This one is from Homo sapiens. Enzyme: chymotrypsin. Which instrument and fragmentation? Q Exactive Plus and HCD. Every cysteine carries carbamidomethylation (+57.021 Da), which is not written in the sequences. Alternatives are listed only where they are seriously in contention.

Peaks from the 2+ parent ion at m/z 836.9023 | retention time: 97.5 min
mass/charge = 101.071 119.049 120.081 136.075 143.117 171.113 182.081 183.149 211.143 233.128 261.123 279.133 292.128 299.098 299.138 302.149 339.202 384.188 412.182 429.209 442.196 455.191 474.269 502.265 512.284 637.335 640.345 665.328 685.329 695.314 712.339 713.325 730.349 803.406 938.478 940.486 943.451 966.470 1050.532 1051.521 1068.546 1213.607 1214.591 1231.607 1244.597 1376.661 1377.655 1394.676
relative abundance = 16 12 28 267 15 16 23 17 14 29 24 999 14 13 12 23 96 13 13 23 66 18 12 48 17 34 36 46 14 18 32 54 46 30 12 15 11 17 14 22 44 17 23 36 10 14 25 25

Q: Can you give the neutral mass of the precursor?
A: 1671.790 Da. Working: subtract the proton mass 1.00728 from the m/z, then multiply by 2.

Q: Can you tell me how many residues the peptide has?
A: Peptide length = 15 residues.

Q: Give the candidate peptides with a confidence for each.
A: GLGNSPGFPLQYYPY (99%)

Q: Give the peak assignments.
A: 101.071: imm Q, 120.081: imm F, 136.075: imm Y, 143.117: a2, 171.113: b2, 182.081: y1, 183.149: int. PL-CO, 211.143: int. PL, 261.123: y2-H2O, 279.133: y2, 292.128: int. QY, 302.149: int. PGF, 339.202: int. PLQ, 412.182: b5-NH3, 429.209: b5, 442.196: y3, 455.191: int. QYY, 502.265: int. PLQY, 512.284: int. PGFPL, 640.345: int. PGFPLQ, 665.328: int. PLQYY, 712.339: b8-H2O, 713.325: b8-NH3, 730.349: b8, 940.486: b10, 943.451: y7, 1050.532: b11-H2O, 1051.521: b11-NH3, 1068.546: b11, 1213.607: b12-H2O, 1214.591: b12-NH3, 1231.607: b12, 1244.597: y10, 1376.661: b13-H2O, 1377.655: b13-NH3, 1394.676: b13

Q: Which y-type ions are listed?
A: y1, y2, y3, y7 and y10.

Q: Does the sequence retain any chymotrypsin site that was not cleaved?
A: 3: after L2, L10 and Y12.

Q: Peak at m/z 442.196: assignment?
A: You are looking at y3 at m/z 442.196, which corresponds to the last 3 residues (YPY), charge 1+.

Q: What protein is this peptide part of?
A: Sodium/potassium-transporting ATPase subunit beta-1 (ATP1B1, P05026), residues 231 to 245.